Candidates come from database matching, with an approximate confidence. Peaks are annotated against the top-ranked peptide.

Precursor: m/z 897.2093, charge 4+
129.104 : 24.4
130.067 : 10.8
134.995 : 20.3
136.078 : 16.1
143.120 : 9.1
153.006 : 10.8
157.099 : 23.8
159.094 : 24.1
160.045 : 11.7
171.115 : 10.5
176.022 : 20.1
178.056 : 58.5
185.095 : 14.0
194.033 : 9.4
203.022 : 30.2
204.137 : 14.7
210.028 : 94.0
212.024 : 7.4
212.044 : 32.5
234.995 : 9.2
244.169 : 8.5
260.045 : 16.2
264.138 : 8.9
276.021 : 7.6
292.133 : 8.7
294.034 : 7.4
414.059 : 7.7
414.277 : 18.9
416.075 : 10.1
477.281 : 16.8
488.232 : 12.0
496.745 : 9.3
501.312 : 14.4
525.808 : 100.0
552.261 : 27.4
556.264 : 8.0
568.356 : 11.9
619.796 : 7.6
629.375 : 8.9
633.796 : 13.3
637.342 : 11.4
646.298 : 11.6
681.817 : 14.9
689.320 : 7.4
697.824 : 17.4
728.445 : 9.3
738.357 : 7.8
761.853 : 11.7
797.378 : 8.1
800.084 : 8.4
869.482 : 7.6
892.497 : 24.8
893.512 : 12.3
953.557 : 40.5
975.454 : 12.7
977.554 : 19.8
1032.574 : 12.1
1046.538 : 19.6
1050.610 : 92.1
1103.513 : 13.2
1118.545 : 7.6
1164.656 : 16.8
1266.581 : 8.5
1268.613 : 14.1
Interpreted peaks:
mz,ion
204.137,y2+ +GK
414.277,y4+ +PL
501.312,y5+ +S
629.375,y6+ +Q
728.445,y7+ +V
953.557,y9+ +PQ
477.281,y9++
1050.610,y10+ +P
525.808,y10++
1164.656,y11+ +N
185.095,b2+ +SP
556.264,b5+ +PHH
975.454,b9+
488.232,b9++
1103.513,b10+ +Q
552.261,b10++
1266.581,b11+ +Y
633.796,b11++
697.824,b12++ +Q
761.853,b13++ +Q
797.378,b14++ +A
1118.545,b20++
1268.613,b22++ +WN
129.104,y1-H2O+
264.138,b3-H2O+
689.320,b12-NH3++
157.099,a2+
143.120,internal LG-CO
171.115,internal LG
292.133,internal QY
637.342,internal PPQVQS
136.078,imm Y
159.094,imm W
Candidate: SPPHHSGFQQYQQADASKQLWNPPQVQSPLGK
Confidence: 90%
Bond coverage: 17 of 31; Protein match: Nonsense-mediated mRNA decay factor SMG7 (Smg7, Q5RJH6); Protein positions: 732-763; Species: Mus musculus; Precursor neutral mass: 3584.808 Da; Order not fixed by the main ion series: S1-P2, P3-H5, S6-Q9, D15-L20, P24-Q25, P29-L30, G31-K32

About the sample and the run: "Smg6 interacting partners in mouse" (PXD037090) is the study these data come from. Organism: Mus musculus. Conditions of this sample: material: testis lysate; treatment: immunoprecipitation with anti-SMG7. For digestion, trypsin was used. Acquisition details: instrument LTQ Orbitrap Elite, fragmentation HCD.